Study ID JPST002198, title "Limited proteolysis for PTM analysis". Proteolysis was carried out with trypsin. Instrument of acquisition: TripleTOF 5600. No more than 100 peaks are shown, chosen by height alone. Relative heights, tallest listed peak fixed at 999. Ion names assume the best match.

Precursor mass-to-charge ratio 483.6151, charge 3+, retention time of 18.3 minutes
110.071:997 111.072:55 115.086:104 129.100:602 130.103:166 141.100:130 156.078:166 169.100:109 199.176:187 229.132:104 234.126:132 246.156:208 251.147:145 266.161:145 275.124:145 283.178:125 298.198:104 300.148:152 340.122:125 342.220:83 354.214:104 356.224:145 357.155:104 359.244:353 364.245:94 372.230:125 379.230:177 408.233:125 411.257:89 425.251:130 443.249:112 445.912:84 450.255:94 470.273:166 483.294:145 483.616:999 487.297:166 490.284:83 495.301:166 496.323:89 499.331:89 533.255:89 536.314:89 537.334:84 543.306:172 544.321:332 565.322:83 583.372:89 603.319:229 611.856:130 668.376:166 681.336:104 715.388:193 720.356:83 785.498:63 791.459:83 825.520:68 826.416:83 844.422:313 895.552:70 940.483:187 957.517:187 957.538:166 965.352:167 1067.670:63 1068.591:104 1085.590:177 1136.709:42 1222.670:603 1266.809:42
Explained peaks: 246.156 -> y2 | 359.244 -> y3 | 487.297 -> y4 | 544.321 -> y5 | 715.388 -> y7 | 844.422 -> y8 | 957.517 -> y9 | 1085.590 -> y10 | 543.306 -> y10++ | 1222.670 -> y11 | 668.376 -> y12++ | 229.132 -> y2-NH3 | 342.220 -> y3-NH3 | 470.273 -> y4-NH3 | 826.416 -> y8-H2O | 940.483 -> y9-NH3 | 1068.591 -> y10-NH3 | 603.319 -> y11-NH3++ | 483.616 -> precursor+++ | 266.161 -> int. HK | 110.071 -> immonium H
What it could be:
- ILHKLEGNGQLAR, probability 0.99
Modified residues: none
Monoisotopic mass: 1447.8259 Da
Precursor error: -1.7 ppm
Bond coverage: 10 of 12
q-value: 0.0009
From protein: Regulator of sigma D (rsd, P0AFX5)
Position in protein: 76-88
Precursor neutral mass: 1447.823 Da
Order taken from the database: G7-N8, A12-R13